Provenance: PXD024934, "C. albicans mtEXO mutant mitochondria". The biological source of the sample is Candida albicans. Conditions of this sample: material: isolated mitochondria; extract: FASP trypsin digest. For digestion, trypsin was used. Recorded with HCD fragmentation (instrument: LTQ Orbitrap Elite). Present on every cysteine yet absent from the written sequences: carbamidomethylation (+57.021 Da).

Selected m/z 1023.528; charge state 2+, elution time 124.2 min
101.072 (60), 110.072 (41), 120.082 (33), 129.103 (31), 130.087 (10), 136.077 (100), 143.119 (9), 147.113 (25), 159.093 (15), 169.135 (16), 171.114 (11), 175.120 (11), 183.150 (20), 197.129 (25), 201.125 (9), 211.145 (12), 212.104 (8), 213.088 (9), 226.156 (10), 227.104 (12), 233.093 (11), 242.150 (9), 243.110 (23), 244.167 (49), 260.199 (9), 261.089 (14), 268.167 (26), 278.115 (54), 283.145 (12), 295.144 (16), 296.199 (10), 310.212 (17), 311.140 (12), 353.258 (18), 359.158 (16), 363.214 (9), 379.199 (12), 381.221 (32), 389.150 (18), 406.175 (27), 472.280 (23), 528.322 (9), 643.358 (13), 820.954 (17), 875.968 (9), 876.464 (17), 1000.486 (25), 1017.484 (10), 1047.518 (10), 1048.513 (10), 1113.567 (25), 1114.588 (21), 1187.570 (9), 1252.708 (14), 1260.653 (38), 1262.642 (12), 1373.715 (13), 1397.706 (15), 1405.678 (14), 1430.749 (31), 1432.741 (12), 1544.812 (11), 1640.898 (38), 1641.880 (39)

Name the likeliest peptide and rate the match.
1. YNQPLGLFINNEYVHPK: 99%

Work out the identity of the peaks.
136.077  imm Y
101.072  imm Q
278.115  b2
244.167  y2
110.072  imm H
1640.898  y14
1260.653  y10
120.082  imm F
381.221  y3
1430.749  y12
129.103  y1-H2O
406.175  b3
268.167  internal-PLG
147.113  y1
1000.486  y8
1113.567  y9
243.110  internal-NQ
183.150  internal-PL-CO
389.150  b3-NH3
876.464  y15-NH3^2
820.954  y14^2
261.089  b2-NH3
643.358  y5
1373.715  y11
211.145  internal-PL
171.114  internal-LG
226.156  y2-H2O
130.087  y1-NH3
363.214  y3-H2O
528.322  internal-PLGLF
875.968  y15-H2O^2
143.119  internal-LG-CO

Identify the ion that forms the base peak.
m/z 136.077 is assigned as imm Y, that is, the immonium ion of tyrosine.

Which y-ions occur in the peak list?
y1, y2, y3, y5, y8, y9, y10, y11, y12 and y14.

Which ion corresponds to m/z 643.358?
Ion: y5. m/z: 643.358. Corresponds to the last 5 residues (YVHPK), charge 1+.